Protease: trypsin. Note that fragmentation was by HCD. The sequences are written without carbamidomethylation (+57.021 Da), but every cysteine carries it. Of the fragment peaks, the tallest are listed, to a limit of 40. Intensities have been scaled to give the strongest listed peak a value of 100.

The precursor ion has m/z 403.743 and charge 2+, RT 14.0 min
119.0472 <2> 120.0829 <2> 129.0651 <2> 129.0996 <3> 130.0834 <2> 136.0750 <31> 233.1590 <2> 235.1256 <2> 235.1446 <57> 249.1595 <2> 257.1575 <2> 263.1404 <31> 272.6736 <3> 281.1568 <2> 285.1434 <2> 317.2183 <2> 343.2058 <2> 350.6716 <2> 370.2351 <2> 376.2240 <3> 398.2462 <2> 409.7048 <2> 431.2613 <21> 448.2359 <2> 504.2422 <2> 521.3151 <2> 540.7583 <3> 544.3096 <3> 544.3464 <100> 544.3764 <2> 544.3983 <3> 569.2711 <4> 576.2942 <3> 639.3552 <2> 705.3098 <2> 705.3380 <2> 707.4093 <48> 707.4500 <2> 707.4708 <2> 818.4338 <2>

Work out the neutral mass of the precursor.
Applying (m/z − 1.00728) × 2 yields 805.471 Da.

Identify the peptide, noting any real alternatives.
VYLGGGLK
Assignment confidence: good
Other contenders: none close

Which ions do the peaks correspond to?
136.0750 (imm Y), 235.1446 (a2), 263.1404 (b2), 272.6736 (y6++), 317.2183 (y3), 376.2240 (b3), 431.2613 (y5), 544.3464 (y6), 707.4093 (y7)

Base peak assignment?
The ion at m/z 544.3464 is y6, corresponding to the last 6 residues (LGGGLK), charge 1+.

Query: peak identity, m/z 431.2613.
The signal at m/z 431.2613 is annotated y5: the last 5 residues (GGGLK), charge 1+.

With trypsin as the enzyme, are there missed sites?
No site was missed.

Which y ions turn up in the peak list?
y3, y5, y6 and y7.